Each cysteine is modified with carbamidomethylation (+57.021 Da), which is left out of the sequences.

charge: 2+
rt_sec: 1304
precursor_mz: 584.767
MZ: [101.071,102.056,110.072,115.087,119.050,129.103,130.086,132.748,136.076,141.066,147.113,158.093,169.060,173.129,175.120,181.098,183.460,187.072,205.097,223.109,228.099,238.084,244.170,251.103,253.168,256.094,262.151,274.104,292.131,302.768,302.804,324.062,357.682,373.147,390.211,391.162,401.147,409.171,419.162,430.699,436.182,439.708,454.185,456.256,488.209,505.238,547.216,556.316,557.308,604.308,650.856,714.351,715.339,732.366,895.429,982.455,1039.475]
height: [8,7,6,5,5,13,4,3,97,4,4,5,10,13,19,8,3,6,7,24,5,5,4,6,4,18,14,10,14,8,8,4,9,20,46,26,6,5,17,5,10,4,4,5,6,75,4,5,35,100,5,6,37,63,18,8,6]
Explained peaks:
175.120  y1 +R
262.151  y2 +S
390.211  y3 +Q
505.238  y4 +D
604.308  y5 +V
732.366  y6 +Q
895.429  y7 +Y
982.455  y8 +S
1039.475  y9 +G
187.072  b2 +EG
274.104  b3 +S
158.093  y1-NH3
488.209  y4-NH3
714.351  y6-H2O
715.339  y6-NH3
357.682  y6-H2O++
439.708  y7-NH3++
169.060  b2-H2O
256.094  b3-H2O
419.162  b4-H2O
547.216  b5-H2O
102.056  a1
223.109  SY-CO internal
251.103  SY internal
292.131  YQ internal
436.182  GSYQ internal
101.071  imm(Q)
136.076  imm(Y)
Hits:
#1 EGSYQVDQSR: 0.99
Molecular formula: C47H73N15O20; Share of listed intensity explained: 74%; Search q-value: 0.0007; Observed mass: 1167.519 Da; Termini: one end was not made by the enzyme; Stretches of unproven order: none

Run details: Species listed for the study: Mus musculus and Rattus norvegicus. Digest: trypsin. Fragmentation: HCD.